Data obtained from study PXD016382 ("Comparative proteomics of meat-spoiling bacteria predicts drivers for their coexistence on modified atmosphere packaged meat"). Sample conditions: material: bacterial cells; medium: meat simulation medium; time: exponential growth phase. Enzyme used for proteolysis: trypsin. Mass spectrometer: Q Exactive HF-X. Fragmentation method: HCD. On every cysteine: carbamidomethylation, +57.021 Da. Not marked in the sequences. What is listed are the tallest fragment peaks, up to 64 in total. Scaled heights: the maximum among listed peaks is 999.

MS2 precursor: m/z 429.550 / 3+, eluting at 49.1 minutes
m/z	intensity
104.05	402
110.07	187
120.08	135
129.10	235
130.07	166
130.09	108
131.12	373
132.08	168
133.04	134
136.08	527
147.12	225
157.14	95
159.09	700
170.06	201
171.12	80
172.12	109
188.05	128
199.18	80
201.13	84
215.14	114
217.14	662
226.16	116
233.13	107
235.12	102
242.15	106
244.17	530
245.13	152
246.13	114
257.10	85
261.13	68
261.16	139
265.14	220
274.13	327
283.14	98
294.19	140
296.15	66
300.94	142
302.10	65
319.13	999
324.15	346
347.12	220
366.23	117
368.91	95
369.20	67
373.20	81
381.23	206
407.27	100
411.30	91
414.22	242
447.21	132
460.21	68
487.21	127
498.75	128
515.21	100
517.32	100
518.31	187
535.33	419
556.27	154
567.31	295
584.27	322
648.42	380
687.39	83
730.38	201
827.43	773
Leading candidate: ICWPYWHPK (very strong, 99%)
Mods: only the fixed ones
Elemental formula: C64H83N15O12S
Theoretical neutral mass: 1285.6066 Da
Explained intensity: 42%
Bonds covered: 7 of 8
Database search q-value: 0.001
Residues whose order the peaks leave open: I1-C2
Peaks accounted for:
mz,ion
827.43,y6
159.09,immonium W
244.17,y2
136.08,immonium Y
274.13,b2
584.27,int(PYWH)
567.31,y4
414.22,y6 2+
129.10,y1-H2O
147.12,y1
381.23,y3
730.38,y5
110.07,immonium H
133.04,immonium C(cam)
447.21,int(WPY)
498.75,y7-NH3 2+
487.21,int(YWH)
226.16,y2-H2O
246.13,a2
130.09,y1-NH3
460.21,b3